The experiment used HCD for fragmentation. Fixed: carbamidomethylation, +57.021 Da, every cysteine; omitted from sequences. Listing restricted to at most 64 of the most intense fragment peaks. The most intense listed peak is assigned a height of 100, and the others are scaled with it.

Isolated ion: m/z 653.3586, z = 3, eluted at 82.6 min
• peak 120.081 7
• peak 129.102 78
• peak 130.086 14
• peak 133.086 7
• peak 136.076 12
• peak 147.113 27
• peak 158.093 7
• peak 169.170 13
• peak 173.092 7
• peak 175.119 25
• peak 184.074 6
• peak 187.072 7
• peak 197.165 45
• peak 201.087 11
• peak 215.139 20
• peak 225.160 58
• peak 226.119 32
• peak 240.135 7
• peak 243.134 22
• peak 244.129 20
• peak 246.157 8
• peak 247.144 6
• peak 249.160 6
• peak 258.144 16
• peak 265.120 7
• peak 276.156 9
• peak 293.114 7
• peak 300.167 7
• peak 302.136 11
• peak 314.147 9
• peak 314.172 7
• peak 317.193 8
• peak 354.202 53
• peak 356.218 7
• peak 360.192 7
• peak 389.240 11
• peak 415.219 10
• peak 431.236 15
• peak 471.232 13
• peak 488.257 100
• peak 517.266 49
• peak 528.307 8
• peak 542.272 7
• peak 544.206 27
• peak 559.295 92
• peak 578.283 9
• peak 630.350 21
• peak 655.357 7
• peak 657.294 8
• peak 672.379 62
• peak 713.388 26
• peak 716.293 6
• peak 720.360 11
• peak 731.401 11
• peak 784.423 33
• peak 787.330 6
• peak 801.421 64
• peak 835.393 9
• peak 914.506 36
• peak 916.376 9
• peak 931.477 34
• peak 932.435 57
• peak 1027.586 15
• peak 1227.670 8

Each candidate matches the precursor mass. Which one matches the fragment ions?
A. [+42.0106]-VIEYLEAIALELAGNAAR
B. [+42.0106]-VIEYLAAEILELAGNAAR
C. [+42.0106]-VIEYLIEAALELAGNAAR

B, i.e. [+42.0106]-VIEYLAAEILELAGNAAR. b and y ions that find a matching peak: 9 for A, 13 for B and 9 for C.

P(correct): 0.99
Fragment ions: 488.257 is y5, 559.295 is y6, 801.421 is y8, 672.379 is y7, 914.506 is y9, 931.477 is b8, 784.423 is b7-H2O, 713.388 is b6-H2O, 175.119 is y1, 243.134 is internal-IE, 215.139 is internal-IE-CO, 431.236 is y4, 1027.586 is y10, 471.232 is y5-NH3, 136.076 is imm. Y, 731.401 is b6, 201.087 is internal-AE, 314.147 is internal-AGNA, 246.157 is y2, 1227.670 is y12, 317.193 is y3, 265.120 is internal-EY-CO, 158.093 is y1-NH3, 173.092 is internal-AE-CO, 655.357 is y7-NH3, 293.114 is internal-EY, 300.167 is y3-NH3, 314.172 is internal-AEI, 542.272 is y6-NH3, 356.218 is a3